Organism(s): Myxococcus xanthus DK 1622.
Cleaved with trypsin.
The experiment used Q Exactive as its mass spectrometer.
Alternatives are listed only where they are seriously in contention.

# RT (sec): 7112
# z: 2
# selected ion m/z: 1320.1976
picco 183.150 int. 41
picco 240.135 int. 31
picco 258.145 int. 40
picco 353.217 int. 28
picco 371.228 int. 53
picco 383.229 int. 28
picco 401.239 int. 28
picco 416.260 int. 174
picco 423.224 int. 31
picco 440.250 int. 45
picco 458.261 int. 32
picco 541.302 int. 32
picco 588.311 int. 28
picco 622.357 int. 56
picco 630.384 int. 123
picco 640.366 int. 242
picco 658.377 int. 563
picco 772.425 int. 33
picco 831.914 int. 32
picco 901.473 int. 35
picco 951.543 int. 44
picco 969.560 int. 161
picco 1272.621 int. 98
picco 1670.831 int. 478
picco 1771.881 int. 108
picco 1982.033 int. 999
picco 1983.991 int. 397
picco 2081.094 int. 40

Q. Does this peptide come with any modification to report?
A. No modification to report.

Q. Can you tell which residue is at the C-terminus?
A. That is arginine (R).

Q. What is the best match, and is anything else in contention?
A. KELSTVPLTPAMVNWAEALGDAIGR, 99%

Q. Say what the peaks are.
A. 416.260 [y4], 588.311 [y6 +GD], 772.425 [y8 +AL], 901.473 [y9 +E], 1272.621 [y12 +NWA], 1670.831 [y16], 1771.881 [y17 +T], 1982.033 [y19 +PL], 2081.094 [y20 +V], 258.145 [b2 +KE], 371.228 [b3 +L], 458.261 [b4 +S], 658.377 [b6 +TV], 969.560 [b9 +PLT], 240.135 [b2-H2O], 353.217 [b3-H2O], 440.250 [b4-H2O], 541.302 [b5-H2O], 640.366 [b6-H2O], 951.543 [b9-H2O], 630.384 [a6], 383.229 [int. LTPA], 401.239 [int. LSTV]